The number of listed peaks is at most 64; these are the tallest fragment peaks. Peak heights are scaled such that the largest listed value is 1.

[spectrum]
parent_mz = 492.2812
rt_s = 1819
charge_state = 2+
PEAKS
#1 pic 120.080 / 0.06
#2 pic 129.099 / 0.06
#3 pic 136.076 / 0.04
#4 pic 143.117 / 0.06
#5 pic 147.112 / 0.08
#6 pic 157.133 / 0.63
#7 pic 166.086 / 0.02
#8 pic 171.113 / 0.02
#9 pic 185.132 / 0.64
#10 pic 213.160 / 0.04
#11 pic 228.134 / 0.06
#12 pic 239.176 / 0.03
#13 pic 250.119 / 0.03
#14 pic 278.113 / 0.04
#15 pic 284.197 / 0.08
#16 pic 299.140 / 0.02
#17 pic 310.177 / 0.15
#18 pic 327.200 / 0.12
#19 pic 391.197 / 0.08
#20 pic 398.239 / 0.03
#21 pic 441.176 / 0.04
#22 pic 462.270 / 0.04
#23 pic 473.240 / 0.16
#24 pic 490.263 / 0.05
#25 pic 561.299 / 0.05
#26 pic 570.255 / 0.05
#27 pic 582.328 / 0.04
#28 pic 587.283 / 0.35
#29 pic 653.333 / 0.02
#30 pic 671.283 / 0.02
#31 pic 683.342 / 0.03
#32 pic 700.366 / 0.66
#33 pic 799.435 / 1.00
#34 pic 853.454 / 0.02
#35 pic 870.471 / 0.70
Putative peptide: LAVLNYYK
Assignment confidence: confident, 99%
Mods: none
Formula: C48H74N10O12
Calculated monoisotopic mass: 982.5488 Da
Mass error: -0.9 ppm
Explained intensity: 81%
Bond coverage: 7 of 7
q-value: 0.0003
Observed mass: 982.548 Da
Ion assignments:
136.076  imm Y
143.117  internal AV-CO
147.112  y1+
157.133  a2+
171.113  internal AV
213.160  internal VL
228.134  internal LN
250.119  internal NY-CO
278.113  internal NY
284.197  b3+
310.177  y2+
327.200  internal VLN
391.197  internal LNY
398.239  internal AVLN
441.176  internal NYY
473.240  y3+
490.263  internal VLNY
570.255  y4-NH3+
587.283  y4+
683.342  y5-NH3+
700.366  y5+
799.435  y6+
870.471  y7+

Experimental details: Cleaved with trypsin.